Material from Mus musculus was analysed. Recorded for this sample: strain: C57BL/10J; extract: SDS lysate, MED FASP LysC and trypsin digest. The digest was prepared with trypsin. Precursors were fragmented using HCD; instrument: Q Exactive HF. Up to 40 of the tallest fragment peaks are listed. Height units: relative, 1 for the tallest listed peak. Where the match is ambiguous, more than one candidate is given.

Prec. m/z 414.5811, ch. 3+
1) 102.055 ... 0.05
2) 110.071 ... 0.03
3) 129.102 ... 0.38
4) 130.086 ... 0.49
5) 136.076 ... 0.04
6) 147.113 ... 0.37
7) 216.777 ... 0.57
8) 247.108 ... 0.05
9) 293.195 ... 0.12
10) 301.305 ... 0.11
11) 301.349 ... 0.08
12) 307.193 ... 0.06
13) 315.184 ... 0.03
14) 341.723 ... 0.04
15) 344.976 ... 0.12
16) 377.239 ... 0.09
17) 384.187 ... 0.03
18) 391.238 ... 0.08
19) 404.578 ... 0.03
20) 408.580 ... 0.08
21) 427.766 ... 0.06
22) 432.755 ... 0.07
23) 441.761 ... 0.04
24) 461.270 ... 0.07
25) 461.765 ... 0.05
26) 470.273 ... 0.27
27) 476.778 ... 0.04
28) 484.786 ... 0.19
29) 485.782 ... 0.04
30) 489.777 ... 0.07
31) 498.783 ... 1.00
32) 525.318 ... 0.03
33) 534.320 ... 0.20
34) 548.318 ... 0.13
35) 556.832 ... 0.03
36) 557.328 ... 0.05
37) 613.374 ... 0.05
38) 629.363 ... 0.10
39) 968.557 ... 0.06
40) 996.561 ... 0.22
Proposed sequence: VARKSAPATGGVK
Match probability: 99%
Competing matches: none
Molecular formula: C53H96N18O16; Theoretical neutral mass: 1240.7252 Da; Mass error: -3.0 ppm; Explained intensity: 64%; Species: Mus musculus; Order not fixed by the main ion series: V1-A6, P7-A8
Ions assigned:
147.113  y1
461.270  y5
629.363  y7
315.184  y7++
613.374  b6
307.193  b6++
391.238  b8++
441.761  b9++
470.273  b10++
996.561  b11
498.783  b11++
548.318  b12++
129.102  y1-H2O
130.086  y1-NH3
525.318  b5-NH3
432.755  b9-H2O++
489.777  b11-H2O++
408.580  precursor-H2O+++
384.187  internal PATGG